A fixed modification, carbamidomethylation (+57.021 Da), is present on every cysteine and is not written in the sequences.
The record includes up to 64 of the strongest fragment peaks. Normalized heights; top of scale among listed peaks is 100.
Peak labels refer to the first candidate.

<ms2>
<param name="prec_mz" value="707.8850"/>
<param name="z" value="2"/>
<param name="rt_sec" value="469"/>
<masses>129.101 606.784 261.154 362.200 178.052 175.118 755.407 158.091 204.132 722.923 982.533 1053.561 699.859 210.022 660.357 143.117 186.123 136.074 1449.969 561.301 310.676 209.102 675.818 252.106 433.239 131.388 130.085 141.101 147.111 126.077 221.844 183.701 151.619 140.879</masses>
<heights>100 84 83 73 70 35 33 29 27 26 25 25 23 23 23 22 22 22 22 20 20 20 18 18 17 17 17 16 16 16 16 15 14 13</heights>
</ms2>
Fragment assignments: 147.111 (y(1) +K), 204.132 (y(2) +G), 261.154 (y(3) +G), 362.200 (y(4) +T), 433.239 (y(5) +A), 561.301 (y(6) +Q), 660.357 (y(7) +V), 186.123 (b(2) +GK), 755.407 (b(7)), 982.533 (b(9) +VQ), 1053.561 (b(10) +A), 129.101 (y(1)-H2O), 130.085 (y(1)-NH3)
Best candidate: GKGIRQDVQATGGK [almost certain]
Mods: none; Error: -9.4 ppm; Share of listed intensity explained: 47%; Backbone bonds with an ion: 8 of 13; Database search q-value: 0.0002; Taxon: Streptomyces coelicolor; Measured neutral mass: 1413.755 Da; Residues the ladder does not order: G1-K2, G3-D7

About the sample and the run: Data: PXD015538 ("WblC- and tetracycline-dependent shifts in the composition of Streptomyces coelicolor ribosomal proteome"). Sample from Streptomyces coelicolor A3(2). Recorded for this sample: strain: A3(2); material: 70S ribosome fraction; genotype: wild type; treatment: untreated. Digest: trypsin. Setup: Q Exactive, HCD.